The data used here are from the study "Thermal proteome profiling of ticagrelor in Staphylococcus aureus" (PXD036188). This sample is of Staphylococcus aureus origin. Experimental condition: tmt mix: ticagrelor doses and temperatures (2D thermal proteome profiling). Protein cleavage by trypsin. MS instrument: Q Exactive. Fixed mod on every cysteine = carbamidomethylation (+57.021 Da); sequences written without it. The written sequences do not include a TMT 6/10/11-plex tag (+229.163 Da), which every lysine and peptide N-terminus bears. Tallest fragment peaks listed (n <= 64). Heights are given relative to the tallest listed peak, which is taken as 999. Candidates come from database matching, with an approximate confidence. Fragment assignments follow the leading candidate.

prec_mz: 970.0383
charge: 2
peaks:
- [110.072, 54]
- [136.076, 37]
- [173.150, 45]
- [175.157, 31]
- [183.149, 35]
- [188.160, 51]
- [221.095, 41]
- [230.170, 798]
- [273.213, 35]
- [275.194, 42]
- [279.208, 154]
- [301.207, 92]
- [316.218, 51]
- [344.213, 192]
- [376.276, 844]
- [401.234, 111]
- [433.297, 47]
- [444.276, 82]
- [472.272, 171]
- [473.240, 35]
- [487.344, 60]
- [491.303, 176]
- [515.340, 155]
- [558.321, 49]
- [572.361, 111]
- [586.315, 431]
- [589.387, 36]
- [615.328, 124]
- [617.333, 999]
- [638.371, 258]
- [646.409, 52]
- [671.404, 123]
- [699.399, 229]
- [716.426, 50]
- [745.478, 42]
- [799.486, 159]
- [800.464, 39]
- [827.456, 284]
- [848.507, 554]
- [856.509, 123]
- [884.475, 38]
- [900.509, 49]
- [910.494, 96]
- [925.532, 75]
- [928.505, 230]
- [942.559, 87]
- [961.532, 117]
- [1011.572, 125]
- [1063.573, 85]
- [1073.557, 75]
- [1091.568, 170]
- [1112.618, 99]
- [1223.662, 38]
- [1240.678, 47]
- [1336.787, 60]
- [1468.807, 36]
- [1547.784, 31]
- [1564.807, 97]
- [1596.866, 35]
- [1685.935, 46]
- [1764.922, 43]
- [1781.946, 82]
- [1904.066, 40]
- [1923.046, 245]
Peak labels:
mz,ion
376.276,y1
230.170,whole tag
848.507,y5
586.315,b4
827.456,b6
638.371,y3
928.505,b7
699.399,b5
344.213,b1
491.303,y2
472.272,b3
1091.568,b8
1011.572,y6
671.404,a5
961.532,prec-NH3++
401.234,b2
1112.618,y7
910.494,b7-H2O
1063.573,a8
444.276,a3
1073.557,b8-H2O
316.218,a1
900.509,a7
558.321,a4
1240.678,y8
136.076,Imm-Y
473.240,int(PIFD)
Best candidate: NGANLQTYPIFDK
Confidence: confident
Monoisotopic mass: 1938.0617 Da | Observed mass: 1938.062 Da